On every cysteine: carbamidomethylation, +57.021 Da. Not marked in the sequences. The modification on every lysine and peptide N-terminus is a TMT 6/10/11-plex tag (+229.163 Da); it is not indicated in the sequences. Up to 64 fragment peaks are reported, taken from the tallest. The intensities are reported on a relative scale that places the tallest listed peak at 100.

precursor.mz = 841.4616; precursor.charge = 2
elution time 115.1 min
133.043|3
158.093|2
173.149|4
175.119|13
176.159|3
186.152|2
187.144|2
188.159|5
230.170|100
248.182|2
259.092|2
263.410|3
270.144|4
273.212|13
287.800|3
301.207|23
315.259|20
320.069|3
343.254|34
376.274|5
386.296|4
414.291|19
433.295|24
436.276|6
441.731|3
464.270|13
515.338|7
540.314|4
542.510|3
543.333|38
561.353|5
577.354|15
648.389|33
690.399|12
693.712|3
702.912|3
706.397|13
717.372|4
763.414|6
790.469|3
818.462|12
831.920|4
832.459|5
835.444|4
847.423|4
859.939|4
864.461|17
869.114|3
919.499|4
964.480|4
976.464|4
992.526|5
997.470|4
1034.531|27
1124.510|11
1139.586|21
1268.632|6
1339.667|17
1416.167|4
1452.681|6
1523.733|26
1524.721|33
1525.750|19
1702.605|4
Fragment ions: y1 +K at 376.274; y2 +G at 433.295; y3 +Q at 561.353; y4 +S at 648.389; y5 +D at 763.414; y6 +T at 864.461; y7 +Q at 992.526; y8 +F at 1139.586; y9 +E at 1268.632; y10 +A at 1339.667; b1 +L at 343.254; b2 +A at 414.291; b3 +E at 543.333; b4 +F at 690.399; b5 +Q at 818.462; b6 +T at 919.499; b7 +D at 1034.531; y6-NH3 at 847.423; a1 at 315.259; a2 at 386.296; a3 at 515.338; a5 at 790.469; precursor-H2O^2 at 832.459; intact tag at 230.170
Candidate: LAEFQTDSQGK (confident, 99%)
Formula: C68[13C]8H122N16[15N]2O24; Calculated mass: 1680.9088 Da; Error: -0.1 ppm; Protein match: Dipeptidyl peptidase 9 (DPP9, Q86TI2); Species: Homo sapiens; Order not fixed by the main ion series: none

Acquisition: Species sampled: Homo sapiens. Sample conditions: material: lung tissue; clinical group: never-smoker lung adenocarcinoma without EGFR or ALK alteration; extract: tryptic peptides, high-pH reversed-phase fraction, global proteome; fraction: 12. Digestion of the proteins employed trypsin. The instrument in this experiment was Q Exactive; ions were fragmented by HCD.